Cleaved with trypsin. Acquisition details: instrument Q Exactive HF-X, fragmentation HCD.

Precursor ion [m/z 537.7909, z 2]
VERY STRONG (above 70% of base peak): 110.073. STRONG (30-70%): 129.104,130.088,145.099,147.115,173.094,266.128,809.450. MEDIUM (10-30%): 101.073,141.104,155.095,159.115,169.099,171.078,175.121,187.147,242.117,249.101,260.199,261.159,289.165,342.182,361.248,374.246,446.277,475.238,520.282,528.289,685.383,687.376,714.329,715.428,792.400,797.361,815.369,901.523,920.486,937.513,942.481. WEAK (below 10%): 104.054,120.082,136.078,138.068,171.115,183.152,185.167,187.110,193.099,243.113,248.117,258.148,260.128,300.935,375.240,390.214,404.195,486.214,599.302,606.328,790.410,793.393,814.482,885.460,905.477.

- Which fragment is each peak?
  immonium Q at 101.073, immonium H at 110.073, y1-H2O at 129.104, y1-NH3 at 130.088, immonium Y at 136.078, y1 at 147.115, b2-H2O at 248.117, b2-NH3 at 249.101, y2 at 260.199, b2 at 266.128, y3 at 361.248, b4 at 486.214, b5 at 599.302, b6 at 714.329, b7-H2O at 797.361, y7 at 809.450, b7 at 815.369, y8-NH3 at 920.486, y8 at 937.513

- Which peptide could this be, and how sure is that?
  #1 HQGYIDTIK (prob. 0.99)